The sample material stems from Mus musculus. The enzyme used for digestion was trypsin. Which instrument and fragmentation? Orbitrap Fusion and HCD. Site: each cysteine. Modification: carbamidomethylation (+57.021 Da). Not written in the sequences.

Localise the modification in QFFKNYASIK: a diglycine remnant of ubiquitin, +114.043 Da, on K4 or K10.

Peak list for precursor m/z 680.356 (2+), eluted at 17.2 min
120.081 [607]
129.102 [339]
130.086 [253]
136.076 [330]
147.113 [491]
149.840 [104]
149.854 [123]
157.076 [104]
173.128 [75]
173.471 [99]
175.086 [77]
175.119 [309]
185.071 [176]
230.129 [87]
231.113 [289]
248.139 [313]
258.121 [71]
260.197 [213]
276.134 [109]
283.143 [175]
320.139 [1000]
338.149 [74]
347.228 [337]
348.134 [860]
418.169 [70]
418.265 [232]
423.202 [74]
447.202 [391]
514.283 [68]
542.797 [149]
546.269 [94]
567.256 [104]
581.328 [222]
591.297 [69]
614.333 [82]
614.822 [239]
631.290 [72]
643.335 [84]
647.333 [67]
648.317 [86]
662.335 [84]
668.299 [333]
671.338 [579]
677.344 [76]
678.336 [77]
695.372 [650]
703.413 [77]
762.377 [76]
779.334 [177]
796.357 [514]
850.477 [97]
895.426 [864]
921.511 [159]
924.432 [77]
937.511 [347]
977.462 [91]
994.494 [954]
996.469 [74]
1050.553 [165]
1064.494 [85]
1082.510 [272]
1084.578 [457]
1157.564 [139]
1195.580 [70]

The fragment evidence, y1 at 147.113, y3 at 347.228 and y4 at 418.265, agrees with K4 but not with K10. The site is K4, and the peptide is written QFFK[GG]NYASIK.

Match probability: 0.99
Labelled peaks:
120.081,immonium F
129.102,y1-H2O
130.086,y1-NH3
136.076,immonium Y
147.113,y1
248.139,a2
258.121,b2-H2O
260.197,y2
276.134,b2
347.228,y3
418.265,y4
423.202,b3
542.797,y8^2
581.328,y5
647.333,b4-H2O
648.317,b4-NH3
695.372,y6
924.432,b6-H2O
937.511,y7
1082.510,b8-H2O
1084.578,y8
1195.580,b9-H2O